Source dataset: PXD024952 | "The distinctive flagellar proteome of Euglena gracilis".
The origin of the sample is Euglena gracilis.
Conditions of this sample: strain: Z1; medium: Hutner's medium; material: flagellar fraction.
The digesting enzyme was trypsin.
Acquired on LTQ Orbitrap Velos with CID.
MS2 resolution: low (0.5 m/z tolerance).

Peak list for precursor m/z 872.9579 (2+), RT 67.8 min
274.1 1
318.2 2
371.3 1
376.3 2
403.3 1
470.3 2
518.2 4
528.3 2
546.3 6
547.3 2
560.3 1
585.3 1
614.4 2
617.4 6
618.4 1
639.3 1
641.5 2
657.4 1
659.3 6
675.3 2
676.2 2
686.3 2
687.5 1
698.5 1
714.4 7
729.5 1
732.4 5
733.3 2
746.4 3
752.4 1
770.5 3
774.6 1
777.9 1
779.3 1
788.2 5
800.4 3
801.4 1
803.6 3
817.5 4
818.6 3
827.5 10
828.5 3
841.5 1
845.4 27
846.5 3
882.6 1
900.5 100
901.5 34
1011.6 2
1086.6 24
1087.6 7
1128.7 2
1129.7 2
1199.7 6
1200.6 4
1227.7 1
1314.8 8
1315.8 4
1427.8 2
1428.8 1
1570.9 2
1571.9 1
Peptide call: AVFLDLE(+57.02)PSVVDEVR
Probability: 0.90
Elemental formula: C78H125N19O26
Mass error: -1.8 ppm
Bond coverage: 9 of 14
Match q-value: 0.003
Stretches of unproven order: A1-V2, S9-V10, D12-R15
Ions assigned: 518.2 -> y4; 528.3 -> b5-H2O; 546.3 -> b5; 547.3 -> b5+i; 617.4 -> y5; 618.4 -> y5+i; 659.3 -> b6; 714.4 -> y12²⁺; 788.2 -> y13²⁺; 803.6 -> y7; 817.5 -> a7; 827.5 -> b7-H2O; 828.5 -> b7-H2O+i; 845.4 -> b7; 846.5 -> b7+i; 900.5 -> y8; 901.5 -> y8+i; 1011.6 -> b9-H2O; 1086.6 -> y9; 1087.6 -> y9+i; 1128.7 -> b10; 1227.7 -> b11; 1314.8 -> y11; 1315.8 -> y11+i